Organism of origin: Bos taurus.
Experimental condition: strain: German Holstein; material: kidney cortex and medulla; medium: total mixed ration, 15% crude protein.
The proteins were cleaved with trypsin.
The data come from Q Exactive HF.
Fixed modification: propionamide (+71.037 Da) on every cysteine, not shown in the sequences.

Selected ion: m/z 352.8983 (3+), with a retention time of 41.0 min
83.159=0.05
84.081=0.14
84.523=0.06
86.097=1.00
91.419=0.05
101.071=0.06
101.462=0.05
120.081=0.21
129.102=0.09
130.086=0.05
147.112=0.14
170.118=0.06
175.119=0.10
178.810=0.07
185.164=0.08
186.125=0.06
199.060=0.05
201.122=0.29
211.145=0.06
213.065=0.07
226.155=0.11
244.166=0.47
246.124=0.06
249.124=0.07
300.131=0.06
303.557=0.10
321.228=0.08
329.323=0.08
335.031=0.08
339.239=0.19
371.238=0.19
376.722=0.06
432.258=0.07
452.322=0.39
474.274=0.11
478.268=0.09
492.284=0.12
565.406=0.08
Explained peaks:
ion	m/z
y1+ +K	147.112
y2+ +P	244.166
y4+ +FT	492.284
b2+ +KP	226.155
b3+ +L	339.239
b4+ +I	452.322
b5+ +I	565.406
y1-H2O+	129.102
y1-NH3+	130.086
y4-H2O+	474.274
b3-H2O+	321.228
int. PL	211.145
int. FT	249.124
K-NH3 immonium	84.081
L/I immonium	86.097
F immonium	120.081
Best candidate: KPLIIFTPK
Match probability: 99%
Modified residues: none | Chemical formula: C53H89N11O11 | Calculated monoisotopic mass: 1055.6743 Da | Error: -1.2 ppm | Share of listed intensity explained: 64% | Bond coverage: 6 of 8 | Measured neutral mass: 1055.673 Da